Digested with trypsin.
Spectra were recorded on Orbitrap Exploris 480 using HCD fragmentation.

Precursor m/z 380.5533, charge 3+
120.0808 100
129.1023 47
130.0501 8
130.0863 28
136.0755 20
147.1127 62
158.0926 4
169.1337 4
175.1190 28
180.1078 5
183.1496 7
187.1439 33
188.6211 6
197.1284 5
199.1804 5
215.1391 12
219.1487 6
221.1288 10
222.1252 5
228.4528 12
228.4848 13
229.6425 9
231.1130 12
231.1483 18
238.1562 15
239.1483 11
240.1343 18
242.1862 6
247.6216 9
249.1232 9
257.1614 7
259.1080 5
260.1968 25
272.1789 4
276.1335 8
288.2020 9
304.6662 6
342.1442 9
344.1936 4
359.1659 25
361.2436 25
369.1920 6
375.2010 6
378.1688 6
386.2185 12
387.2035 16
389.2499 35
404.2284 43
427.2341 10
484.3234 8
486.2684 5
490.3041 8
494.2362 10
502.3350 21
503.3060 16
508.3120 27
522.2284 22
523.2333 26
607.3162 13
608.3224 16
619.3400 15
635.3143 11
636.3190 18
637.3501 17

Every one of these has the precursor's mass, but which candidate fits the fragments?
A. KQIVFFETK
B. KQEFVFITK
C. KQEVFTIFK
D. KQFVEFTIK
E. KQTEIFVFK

Option D: KQFVEFTIK. A count of matched b and y ions gives 2 for A, 4 for B, 3 for C, 7 for D and 3 for E.

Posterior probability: 0.99
Peaks accounted for:
120.0808,b(2)-18(2+)
147.1127,y(1)
129.1023,y(1)-18
404.2284,b(3)
187.1439,internal TI-28
130.0863,y(1)-17
508.3120,y(4)
260.1968,y(2)
361.2436,y(3)
240.1343,b(2)-17
637.3501,y(5)
387.2035,b(3)-17
619.3400,y(5)-18
386.2185,b(3)-18
231.1130,internal FT-18
215.1391,internal TI
239.1483,b(2)-18
221.1288,internal FT-28
249.1232,internal FT
490.3041,y(4)-18
276.1335,internal QF
257.1614,b(2)
375.2010,internal QFV
242.1862,y(2)-18
197.1284,internal TI-18
486.2684,b(4)-17
Further peaks fit a co-eluting peptide: SRDYLLTLR, 3+, precursor 379.55. Ions: y(1) 175.1190, y(2) 288.2020, b(3) 359.1659, y(3) 389.2499, y(4) 502.3350, b(4) 522.2284, b(5) 635.3143